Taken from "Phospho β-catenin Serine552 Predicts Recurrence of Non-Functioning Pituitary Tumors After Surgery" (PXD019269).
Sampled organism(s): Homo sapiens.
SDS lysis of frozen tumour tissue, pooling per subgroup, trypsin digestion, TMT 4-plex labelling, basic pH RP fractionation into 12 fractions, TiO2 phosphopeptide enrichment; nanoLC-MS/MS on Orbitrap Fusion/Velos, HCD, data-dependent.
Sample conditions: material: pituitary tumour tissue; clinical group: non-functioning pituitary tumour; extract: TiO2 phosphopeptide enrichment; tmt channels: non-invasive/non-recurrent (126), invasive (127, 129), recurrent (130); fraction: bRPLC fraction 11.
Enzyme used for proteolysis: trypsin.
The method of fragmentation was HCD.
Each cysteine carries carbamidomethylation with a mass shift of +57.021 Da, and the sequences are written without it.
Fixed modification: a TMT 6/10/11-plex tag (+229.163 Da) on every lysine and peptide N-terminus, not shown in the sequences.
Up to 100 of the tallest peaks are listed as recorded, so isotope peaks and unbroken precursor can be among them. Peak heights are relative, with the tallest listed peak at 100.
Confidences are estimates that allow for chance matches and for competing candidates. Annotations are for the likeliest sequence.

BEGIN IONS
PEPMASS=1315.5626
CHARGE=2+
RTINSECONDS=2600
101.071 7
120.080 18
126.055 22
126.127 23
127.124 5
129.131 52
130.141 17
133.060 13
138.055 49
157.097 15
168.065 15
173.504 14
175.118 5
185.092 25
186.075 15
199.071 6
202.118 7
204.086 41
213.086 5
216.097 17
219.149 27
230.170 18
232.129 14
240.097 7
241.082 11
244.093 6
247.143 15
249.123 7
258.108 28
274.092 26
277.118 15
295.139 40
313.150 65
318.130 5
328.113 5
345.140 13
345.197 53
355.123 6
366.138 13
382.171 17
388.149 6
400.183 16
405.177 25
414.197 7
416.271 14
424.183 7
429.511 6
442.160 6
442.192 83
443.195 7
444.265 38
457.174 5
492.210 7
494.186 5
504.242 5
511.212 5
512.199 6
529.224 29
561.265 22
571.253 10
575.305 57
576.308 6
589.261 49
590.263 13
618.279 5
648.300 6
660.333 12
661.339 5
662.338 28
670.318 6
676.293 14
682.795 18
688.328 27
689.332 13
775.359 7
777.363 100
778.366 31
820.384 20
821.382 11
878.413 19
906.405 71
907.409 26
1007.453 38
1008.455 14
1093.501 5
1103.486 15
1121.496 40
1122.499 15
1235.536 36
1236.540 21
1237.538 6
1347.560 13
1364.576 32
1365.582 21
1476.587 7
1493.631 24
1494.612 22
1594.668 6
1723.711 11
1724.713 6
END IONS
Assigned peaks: 133.06 = y1 +N; 232.13 = y2 +V; 820.38 = y7; 345.20 = b1 +D; 444.27 = b2 +V; 575.31 = b3 +M; 662.34 = b4 +S; 777.36 = b5 +D; 906.41 = b6 +E; 1007.45 = b7 +T; 1121.50 = b8 +N; 1235.54 = b9 +N; 1364.58 = b10 +E; 1493.63 = b11 +E; 1594.67 = b12 +T; 1723.71 = b13 +E; 1103.49 = b8-H2O; 1347.56 = b10-NH3; 1476.59 = b11-NH3; 416.27 = a2; 878.41 = a6; 1093.50 = a8; 295.14 = int. PSQ-H2O; 313.15 = int. PSQ; 318.13 = int. TES; 345.14 = int. ETN; 400.18 = int. SPSQ; 405.18 = int. QEF; 442.19 = int. PSQE; 492.21 = int. SQEF; 504.24 = int. QEFV; 589.26 = int. PSQEF; 688.33 = int. PSQEFV; 101.07 = immonium Q; 120.08 = immonium F; 230.17 = intact tag; 126.13 = reporter; 127.12 = reporter; 129.13 = reporter; 130.14 = reporter; 443.20 = int. PSQE M+1; 576.31 = b3 M+1; 590.26 = int. PSQEF M+1; 689.33 = int. PSQEFV M+1; 778.37 = b5 M+1; 821.38 = y7 M+1; 907.41 = b6 M+1; 1008.46 = b7 M+1; 1122.50 = b8 M+1; 1236.54 = b9 M+1; 1237.54 = b9 M+2; 1365.58 = b10 M+1; 1724.71 = b13 M+1
Candidates, best first:
#1 DVMSDETNNEETESPSQEFVN (0.99)
Elemental formula: C104[13C]4H165N26[15N]O47S | Calculated mass: 2629.1176 Da | Precursor error: -2.7 ppm | Share of listed intensity explained: 68% | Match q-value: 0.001 | From protein: Microtubule-associated protein 1B (MAP1B, P46821) | Species: Homo sapiens | Order not fixed by the main ion series: P15-F19